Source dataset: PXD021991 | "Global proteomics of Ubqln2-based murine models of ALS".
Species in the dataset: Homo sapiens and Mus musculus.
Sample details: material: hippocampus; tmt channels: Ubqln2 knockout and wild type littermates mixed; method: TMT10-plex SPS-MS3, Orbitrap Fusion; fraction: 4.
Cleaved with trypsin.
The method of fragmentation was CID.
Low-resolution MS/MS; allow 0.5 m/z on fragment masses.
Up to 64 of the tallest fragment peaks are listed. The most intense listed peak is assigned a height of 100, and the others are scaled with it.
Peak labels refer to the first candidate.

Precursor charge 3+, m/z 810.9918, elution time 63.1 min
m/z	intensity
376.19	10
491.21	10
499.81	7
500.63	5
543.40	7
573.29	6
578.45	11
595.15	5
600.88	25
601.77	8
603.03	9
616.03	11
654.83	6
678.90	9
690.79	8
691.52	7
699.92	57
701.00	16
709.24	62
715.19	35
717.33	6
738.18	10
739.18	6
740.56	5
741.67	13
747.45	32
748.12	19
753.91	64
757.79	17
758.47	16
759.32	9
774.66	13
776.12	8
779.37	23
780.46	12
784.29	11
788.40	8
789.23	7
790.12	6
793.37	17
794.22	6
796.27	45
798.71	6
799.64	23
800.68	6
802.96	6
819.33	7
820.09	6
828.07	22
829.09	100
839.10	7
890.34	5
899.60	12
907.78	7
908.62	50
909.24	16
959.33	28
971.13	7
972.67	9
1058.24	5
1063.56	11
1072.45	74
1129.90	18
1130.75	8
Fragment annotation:
376.19 y1 +K[+229.1629]
491.21 y2 +D
578.45 y3 +S
738.18 y4 +C[+57.0215]
600.88 y9++
699.92 y11++ +PT
908.62 y14++ +C[+57.0215]PC[+57.0215]
959.33 y15++ +T
1129.90 y18++ +DPE
776.12 b6
899.60 y14-H2O++
616.03 b10++ or b5
739.18 y4 13C
Best candidate: [+42.0106]-MDPETC[+57.0215]PC[+57.0215]PTGGSC[+57.0215]TC[+57.0215]SDK[+229.1629]
How sure: 0.99
Elemental formula: C91[13C]4H152N25[15N]O38S5
Calculated mass: 2429.9469 Da
Precursor mass error: +2.7 ppm
Explained intensity: 23%
Cleavages seen: 10 of 18
Taxon: Mus musculus
Precursor neutral mass: 2429.954 Da